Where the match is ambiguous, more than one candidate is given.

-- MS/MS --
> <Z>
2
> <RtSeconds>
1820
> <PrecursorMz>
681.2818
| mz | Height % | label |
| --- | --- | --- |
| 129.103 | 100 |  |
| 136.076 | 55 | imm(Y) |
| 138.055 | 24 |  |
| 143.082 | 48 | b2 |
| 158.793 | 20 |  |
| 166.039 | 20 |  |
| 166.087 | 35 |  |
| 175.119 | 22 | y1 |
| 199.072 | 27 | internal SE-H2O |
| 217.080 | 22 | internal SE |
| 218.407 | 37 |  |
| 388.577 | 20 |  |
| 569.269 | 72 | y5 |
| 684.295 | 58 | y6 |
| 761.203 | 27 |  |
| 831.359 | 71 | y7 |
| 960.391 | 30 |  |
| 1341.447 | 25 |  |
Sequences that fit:
- AADGSEFDSSYGR | 0.99
Modifications: none | Theoretical neutral mass: 1360.5531 Da | Mass error: -3.0 ppm | Intensity explained: 53% | Bond coverage: 5 of 12 | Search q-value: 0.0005 | Neutral mass: 1360.549 Da | Peptide ends: one end was not made by the enzyme

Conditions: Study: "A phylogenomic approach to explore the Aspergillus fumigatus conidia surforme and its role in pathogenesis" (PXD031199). Recorded for this sample: material: conidial surface peptides (trypsin shaving); medium: potato dextrose agar. The proteins had been digested by trypsin. Spectra were acquired on Q Exactive HF.